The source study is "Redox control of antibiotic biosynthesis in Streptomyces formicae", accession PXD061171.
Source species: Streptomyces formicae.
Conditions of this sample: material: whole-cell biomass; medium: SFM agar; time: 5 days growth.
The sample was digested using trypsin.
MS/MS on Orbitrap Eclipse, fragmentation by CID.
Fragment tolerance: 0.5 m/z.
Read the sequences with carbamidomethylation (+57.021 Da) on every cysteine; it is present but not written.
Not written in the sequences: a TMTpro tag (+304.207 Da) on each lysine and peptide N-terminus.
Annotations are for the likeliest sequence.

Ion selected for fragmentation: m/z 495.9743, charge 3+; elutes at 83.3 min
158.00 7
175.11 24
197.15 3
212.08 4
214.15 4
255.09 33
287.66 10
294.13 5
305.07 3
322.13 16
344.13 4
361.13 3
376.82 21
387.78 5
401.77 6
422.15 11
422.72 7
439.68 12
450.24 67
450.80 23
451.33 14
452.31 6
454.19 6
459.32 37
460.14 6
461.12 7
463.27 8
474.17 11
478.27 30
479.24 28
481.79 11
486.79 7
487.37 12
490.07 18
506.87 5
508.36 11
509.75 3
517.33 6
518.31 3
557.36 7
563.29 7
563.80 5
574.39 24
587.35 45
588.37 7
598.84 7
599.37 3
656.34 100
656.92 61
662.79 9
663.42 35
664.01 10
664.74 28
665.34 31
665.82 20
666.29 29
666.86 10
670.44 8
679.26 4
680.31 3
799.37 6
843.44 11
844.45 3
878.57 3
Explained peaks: 175.11 = y1 +R | 361.13 = y3 +AD | 474.17 = y4 +L | 587.35 = y5 +L | 294.13 = y5(2+) | 799.37 = y7 +PD | 574.39 = b2 +LR | 287.66 = b2(2+) | 450.24 = b5(2+) +LPD | 506.87 = b6(2+) +L | 598.84 = b8(2+) +LA | 656.34 = b9(2+) +D | 557.36 = b2-NH3 | 670.44 = b3-NH3 | 490.07 = precursor-H2O(3+) | 588.37 = y5+i
Rank 1: LRLPDLLADR (confident, 99%)
Modifications: only the fixed ones
Calculated monoisotopic mass: 1484.9000 Da
Precursor mass error: +0.8 ppm
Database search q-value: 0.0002
Protein: O-methyltransferase (KY5_2302c, A0A291Q6A4)
Residues: 49-58
Protein's organism: Streptomyces formicae
Neutral mass: 1484.901 Da
Residues whose order the peaks leave open: L1-R2, P4-D5